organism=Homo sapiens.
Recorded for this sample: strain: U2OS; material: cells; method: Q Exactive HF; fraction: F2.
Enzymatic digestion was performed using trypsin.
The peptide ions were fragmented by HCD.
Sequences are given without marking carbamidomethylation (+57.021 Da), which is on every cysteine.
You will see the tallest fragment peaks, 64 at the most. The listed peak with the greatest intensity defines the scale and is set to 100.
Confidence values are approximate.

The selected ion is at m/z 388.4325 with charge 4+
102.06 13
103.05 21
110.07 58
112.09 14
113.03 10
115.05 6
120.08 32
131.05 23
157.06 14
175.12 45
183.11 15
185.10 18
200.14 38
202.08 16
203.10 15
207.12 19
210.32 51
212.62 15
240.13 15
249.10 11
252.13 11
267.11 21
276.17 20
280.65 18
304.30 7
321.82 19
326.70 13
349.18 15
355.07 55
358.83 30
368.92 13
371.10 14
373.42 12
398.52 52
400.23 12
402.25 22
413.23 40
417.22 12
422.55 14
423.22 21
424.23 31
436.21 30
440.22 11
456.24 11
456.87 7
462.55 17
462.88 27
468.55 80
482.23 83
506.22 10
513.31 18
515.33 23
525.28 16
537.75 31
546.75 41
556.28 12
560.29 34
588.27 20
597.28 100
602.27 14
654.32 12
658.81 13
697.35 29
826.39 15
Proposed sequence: (+43.01)-SNLTEHEHFHTR (prob. 0.99)
Chemical formula: C65H95N23O22; Calculated mass: 1549.7022 Da; Precursor mass error: -0.8 ppm; Explained intensity: 50%; Species: Homo sapiens; Measured neutral mass: 1549.701 Da; Stretches of unproven order: none
Annotated peaks: 102.06: E immonium; 103.05: a1; 110.07: H immonium; 112.09: R-NH3 immonium; 120.08: F immonium; 131.05: b1; 175.12: y1; 207.12: y3++; 249.10: int. EH-H2O; 267.11: int. EH; 276.17: y2; 280.65: y4++; 321.82: y7+++; 349.18: y5++; 398.52: y9+++; 413.23: y3; 436.21: y10+++; 482.23: y7++; 537.75: y8-H2O++; 546.75: y8++; 560.29: y4; 597.28: y9++; 697.35: y5; 826.39: y6